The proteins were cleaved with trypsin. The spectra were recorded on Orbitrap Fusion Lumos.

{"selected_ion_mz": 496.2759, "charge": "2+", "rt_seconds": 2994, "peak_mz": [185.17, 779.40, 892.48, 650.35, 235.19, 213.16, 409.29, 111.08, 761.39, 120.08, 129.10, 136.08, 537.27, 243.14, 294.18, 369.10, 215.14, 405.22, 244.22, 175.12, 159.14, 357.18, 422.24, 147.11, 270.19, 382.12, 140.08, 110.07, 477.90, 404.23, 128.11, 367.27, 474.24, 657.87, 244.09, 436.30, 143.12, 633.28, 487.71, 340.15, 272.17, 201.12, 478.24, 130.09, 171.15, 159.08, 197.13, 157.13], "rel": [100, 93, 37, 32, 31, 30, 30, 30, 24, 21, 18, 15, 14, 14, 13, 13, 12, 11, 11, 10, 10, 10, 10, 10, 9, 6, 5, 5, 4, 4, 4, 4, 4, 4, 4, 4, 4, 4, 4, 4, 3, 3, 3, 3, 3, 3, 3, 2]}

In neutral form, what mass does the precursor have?
Result 990.537 Da; calc: (m/z − 1.00728) × 2.

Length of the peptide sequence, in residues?
It contains 8 residues.

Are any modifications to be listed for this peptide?
None to report.

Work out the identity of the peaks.
y1 +K 147.11
y2 +F 294.18
y3 +Q 422.24
y4 +D 537.27
y5 +L 650.35
y6 +E 779.40
y7 +L 892.48
b2 +VL 213.16
y1-H2O 129.10
y1-NH3 130.09
y3-H2O 404.23
y3-NH3 405.22
y6-H2O 761.39
a2 185.17
LE-CO internal 215.14
LE internal 243.14
DQ internal 244.09
LDQ internal 357.18
imm F 120.08

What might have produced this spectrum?
VLELDQFK
Chance of being right: 99%